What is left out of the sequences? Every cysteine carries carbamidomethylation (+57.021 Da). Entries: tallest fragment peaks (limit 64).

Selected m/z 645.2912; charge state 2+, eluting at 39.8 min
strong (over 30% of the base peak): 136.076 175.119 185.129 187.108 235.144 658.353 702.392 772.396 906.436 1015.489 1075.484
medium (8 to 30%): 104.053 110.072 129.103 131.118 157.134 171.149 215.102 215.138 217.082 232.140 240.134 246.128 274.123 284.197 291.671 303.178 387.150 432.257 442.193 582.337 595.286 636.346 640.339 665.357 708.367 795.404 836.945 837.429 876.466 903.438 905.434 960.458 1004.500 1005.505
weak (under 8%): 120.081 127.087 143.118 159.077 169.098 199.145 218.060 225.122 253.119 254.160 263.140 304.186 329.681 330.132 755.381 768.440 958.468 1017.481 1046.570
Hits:
1) DVDGMNPESLGR, confident, 99%
PTMs: none; Chemical formula: C51H84N16O21S; Calculated mass: 1288.5718 Da; Matched intensity: 36%; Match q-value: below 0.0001; From protein: Bifunctional protein FolD 1 (folD1, Q0RNE2); Protein's organism: Frankia alni; Measured neutral mass: 1288.568 Da; Residues the ladder does not order: D1-V2, P7-E8, S9-L10
Labelled peaks: immonium M = 104.053, y1 = 175.119, a2 = 187.108, b2 = 215.102, y2 = 232.140, y6++ = 329.681, b3 = 330.132, b4 = 387.150, y4 = 432.257, y6-H2O = 640.339, y6 = 658.353, y7 = 772.396, y8 = 903.438, y9 = 960.458, y10 = 1075.484

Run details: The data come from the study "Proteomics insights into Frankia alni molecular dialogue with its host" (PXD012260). organism=Frankia alni ACN14a. Recorded for this sample: strain: ACN14a. Digested with trypsin. Acquired on Q Exactive.